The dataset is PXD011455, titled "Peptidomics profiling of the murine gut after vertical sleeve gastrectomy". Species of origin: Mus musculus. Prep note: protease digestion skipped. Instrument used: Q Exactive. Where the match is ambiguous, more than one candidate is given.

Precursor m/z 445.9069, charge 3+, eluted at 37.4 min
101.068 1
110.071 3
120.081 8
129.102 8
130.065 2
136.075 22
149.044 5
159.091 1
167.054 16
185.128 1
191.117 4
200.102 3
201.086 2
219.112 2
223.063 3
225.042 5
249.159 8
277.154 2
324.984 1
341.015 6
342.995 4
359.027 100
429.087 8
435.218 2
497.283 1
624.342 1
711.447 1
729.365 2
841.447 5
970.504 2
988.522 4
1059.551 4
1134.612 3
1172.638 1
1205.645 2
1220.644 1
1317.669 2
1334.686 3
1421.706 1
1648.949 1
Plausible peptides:
1) YLAFSAKSHIQA | 0.90
Error: +0.4 ppm
Share of listed intensity explained: 25%
Source protein: Translocon-associated protein subunit delta (Ssr4, Q62186)
Location: 161-172
Taxon: Mus musculus
Stretches of unproven order: S5-A12
Fragment annotation:
110.071  imm. H
120.081  imm. F
136.075  imm. Y
200.102  y2-H2O
201.086  y2-NH3
249.159  a2
277.154  b2
841.447  y8
970.504  y9-H2O
988.522  y9
1059.551  y10
1172.638  y11